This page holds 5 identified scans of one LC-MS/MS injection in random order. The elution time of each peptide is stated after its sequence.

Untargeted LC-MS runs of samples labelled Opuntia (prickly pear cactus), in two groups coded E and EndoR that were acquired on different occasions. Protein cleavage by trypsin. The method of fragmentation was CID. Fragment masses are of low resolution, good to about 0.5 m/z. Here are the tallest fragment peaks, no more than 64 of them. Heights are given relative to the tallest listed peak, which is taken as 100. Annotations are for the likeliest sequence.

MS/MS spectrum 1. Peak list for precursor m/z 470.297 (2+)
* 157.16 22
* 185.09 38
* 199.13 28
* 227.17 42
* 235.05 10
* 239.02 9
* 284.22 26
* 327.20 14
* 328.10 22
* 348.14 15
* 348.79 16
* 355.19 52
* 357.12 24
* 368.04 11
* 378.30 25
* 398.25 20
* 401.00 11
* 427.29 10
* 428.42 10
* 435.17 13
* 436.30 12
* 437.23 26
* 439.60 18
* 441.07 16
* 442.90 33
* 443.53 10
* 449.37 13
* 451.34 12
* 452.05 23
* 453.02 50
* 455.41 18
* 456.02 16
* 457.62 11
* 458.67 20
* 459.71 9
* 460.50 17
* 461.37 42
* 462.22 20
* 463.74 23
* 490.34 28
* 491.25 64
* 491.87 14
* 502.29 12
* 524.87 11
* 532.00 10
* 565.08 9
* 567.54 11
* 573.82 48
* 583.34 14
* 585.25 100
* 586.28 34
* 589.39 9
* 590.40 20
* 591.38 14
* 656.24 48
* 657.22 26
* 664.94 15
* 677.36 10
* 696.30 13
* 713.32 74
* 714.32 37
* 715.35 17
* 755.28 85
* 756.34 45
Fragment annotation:
  585.25 y5
  713.32 y6
  227.17 b2
  355.19 b3
  696.30 y6-NH3
  435.17 b4-NH3
  199.13 a2
  327.20 a3
  357.12 y3-H2O or y6^2
  461.37 precursor-H2O^2
  586.28 y5 13C
  714.32 y6 13C
Peptide candidates:
  LLQPIIDK | 90%
RT (min): 40.4

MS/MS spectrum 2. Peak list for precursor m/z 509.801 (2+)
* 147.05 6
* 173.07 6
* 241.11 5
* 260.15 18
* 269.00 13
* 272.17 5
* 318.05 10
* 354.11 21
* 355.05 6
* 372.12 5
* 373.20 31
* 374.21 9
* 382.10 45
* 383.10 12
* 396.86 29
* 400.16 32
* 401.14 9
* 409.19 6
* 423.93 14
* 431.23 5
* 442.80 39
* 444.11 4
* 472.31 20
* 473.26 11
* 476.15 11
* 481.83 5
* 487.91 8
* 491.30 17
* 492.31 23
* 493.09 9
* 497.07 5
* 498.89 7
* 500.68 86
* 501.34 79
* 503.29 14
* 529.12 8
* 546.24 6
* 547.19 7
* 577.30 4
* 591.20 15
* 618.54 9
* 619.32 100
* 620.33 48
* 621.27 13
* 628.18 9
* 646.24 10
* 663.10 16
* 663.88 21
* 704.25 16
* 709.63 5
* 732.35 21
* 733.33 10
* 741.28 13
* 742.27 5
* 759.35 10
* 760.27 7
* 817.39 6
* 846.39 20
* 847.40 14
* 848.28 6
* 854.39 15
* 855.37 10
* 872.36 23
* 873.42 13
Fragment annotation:
  147.05 y1
  260.15 y2
  373.20 y3
  472.31 y4
  619.32 y5
  732.35 y6
  846.39 y8
  423.93 y8^2
  173.07 b2
  400.16 b5
  547.19 b6
  646.24 b7
  759.35 b8
  872.36 b9
  269.00 b4-H2O
  382.10 b5-H2O
  529.12 b6-H2O
  628.18 b7-H2O
  741.28 b8-H2O
  854.39 b9-H2O
  372.12 a5
  500.68 precursor-H2O^2
  374.21 y3 13C
  383.10 b5-H2O 13C
  401.14 b5 13C
  620.33 y5 13C
  733.33 y6 13C
  742.27 b8-H2O 13C
  847.40 y8 13C
  855.37 b9-H2O 13C
  873.42 b9 13C
Peptide candidates:
  GDGGLFVLIK | 99%
RT (min): 63.2

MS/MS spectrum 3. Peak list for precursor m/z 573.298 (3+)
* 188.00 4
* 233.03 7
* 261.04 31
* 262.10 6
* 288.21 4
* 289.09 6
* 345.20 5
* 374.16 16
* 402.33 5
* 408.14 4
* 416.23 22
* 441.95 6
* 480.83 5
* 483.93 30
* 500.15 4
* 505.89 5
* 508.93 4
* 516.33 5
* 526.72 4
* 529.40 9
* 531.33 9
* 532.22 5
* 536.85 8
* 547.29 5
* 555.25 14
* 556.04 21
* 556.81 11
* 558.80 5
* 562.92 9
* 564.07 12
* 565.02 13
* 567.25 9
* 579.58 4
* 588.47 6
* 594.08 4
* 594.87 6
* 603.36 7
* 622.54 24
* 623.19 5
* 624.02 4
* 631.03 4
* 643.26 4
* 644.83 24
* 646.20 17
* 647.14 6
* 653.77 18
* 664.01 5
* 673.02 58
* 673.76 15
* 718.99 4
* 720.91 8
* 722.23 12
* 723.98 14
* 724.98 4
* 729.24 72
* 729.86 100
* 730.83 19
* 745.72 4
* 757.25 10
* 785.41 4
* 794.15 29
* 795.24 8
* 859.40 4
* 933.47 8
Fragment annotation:
  289.09 y2
  402.33 y3
  531.33 y4
  646.20 y5
  622.54 y11^2
  673.02 y12^2
  729.86 y13^2
  794.15 y14^2
  261.04 b2
  374.16 b3
  536.85 b10^2
  233.03 a2
  567.25 precursor-H2O^3
  647.14 y5 13C
Peptide candidates:
  MEITSKPTALDEINR | 99%
RT (min): 41.6

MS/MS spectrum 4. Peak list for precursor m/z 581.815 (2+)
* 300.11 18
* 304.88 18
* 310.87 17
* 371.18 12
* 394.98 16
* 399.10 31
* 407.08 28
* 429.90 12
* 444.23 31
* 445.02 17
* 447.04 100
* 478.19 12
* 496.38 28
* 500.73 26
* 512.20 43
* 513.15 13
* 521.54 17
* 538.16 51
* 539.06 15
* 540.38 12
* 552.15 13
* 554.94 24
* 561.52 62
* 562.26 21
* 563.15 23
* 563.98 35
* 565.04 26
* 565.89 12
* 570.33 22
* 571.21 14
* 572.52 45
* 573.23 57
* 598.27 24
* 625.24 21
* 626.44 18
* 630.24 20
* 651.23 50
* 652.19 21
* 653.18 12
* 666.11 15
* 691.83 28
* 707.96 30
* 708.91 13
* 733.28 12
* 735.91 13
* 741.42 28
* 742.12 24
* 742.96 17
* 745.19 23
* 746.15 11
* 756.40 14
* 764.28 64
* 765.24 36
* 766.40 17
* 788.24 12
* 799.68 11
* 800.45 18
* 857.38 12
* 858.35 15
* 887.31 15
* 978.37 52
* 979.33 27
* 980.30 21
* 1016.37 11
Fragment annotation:
  407.08 y3
  538.16 y4
  651.23 y5
  764.28 y6
  978.37 y8
  300.11 b3
  399.10 b4
  512.20 b5
  625.24 b6
  756.40 b7
  887.31 b8
  1016.37 b9
  371.18 a4
  572.52 precursor-H2O^2
  513.15 b5 13C
  539.06 y4 13C
  652.19 y5 13C
  765.24 y6 13C
  979.33 y8 13C
Peptide candidates:
  IADVLLMMEK | 99%
RT (min): 64.3

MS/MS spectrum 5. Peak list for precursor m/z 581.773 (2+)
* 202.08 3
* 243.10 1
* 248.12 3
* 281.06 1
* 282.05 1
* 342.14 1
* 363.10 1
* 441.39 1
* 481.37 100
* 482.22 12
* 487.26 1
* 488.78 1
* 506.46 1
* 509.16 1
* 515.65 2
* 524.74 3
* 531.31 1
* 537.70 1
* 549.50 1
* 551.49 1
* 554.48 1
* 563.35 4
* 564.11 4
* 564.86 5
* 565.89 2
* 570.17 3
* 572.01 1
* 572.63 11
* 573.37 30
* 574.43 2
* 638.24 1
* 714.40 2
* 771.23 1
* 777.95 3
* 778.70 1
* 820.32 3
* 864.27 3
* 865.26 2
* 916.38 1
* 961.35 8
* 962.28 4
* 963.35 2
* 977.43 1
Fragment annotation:
  248.12 y2
  864.27 y7
  961.35 y8
  481.37 y8^2
  524.74 y9^2
  202.08 b2
  572.63 precursor-H2O^2
  865.26 y7 13C
  962.28 y8 13C
Peptide candidates:
  NSPPEFQDTK | 98%
RT (min): 23.7